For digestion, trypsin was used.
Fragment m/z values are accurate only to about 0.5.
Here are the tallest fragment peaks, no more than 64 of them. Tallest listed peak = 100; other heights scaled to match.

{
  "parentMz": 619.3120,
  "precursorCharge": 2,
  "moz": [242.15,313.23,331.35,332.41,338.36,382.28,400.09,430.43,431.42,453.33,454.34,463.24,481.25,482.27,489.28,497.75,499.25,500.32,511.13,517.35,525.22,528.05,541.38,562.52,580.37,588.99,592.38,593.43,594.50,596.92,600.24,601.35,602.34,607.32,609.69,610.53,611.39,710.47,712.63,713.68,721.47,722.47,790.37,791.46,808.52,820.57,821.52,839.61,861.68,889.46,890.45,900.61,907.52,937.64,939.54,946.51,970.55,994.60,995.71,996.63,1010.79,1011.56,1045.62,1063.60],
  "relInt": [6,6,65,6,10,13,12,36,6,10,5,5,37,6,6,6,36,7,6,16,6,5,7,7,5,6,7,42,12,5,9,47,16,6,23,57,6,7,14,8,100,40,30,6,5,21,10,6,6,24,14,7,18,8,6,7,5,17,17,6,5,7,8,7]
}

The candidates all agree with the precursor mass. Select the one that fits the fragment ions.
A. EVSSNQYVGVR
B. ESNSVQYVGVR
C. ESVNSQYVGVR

Answer B: ESNSVQYVGVR. The matched b and y ions number 8 for A, 11 for B and 9 for C.

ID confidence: firm
Fragment annotation: {"331.35": "y3", "430.43": "y4", "593.43": "y5", "721.47": "y6", "820.57": "y7", "517.35": "b5", "808.52": "b7", "1063.60": "b10", "313.23": "b3-H2O", "499.25": "b5-H2O", "790.37": "b7-H2O", "889.46": "b8-H2O", "946.51": "b9-H2O", "1045.62": "b10-H2O", "489.28": "a5", "907.52": "b8 or y8", "610.53": "prec-H2O 2+", "431.42": "y4 M+1", "594.50": "y5 M+1", "722.47": "y6 M+1", "821.52": "y7 M+1"}